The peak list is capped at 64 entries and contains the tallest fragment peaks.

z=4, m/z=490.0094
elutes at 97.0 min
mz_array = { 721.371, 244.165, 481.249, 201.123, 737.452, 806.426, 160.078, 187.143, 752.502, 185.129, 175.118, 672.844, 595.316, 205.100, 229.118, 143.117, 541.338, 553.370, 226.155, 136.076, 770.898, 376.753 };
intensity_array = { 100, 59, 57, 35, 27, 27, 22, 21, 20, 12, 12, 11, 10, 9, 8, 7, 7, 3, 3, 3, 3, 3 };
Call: MTIAVPAERVEN(deam)EVNKR
Conf.: 45%
Alternatives: MTIAVPAERVENEVN(deam)KR, probability 35%
Labelled peaks, taking the likeliest candidate: 175.12: y1, 185.13: internal IA, 201.12: internal VE-CO, 205.10: a2, 229.12: internal VE, 481.25: y12 3+, 672.84: y11 2+, 721.37: y12 2+, 806.43: y14 2+

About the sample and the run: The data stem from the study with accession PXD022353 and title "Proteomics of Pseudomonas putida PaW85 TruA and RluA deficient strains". The sample is from Pseudomonas putida KT2440. Sample conditions: strain: PaW85 (KT2440 isogenic); material: whole cells; genotype: rluA deletion; medium: M9 glucose + casamino acids; time: mid-log phase. Protease used: trypsin. Instrument for these spectra: LTQ Orbitrap XL.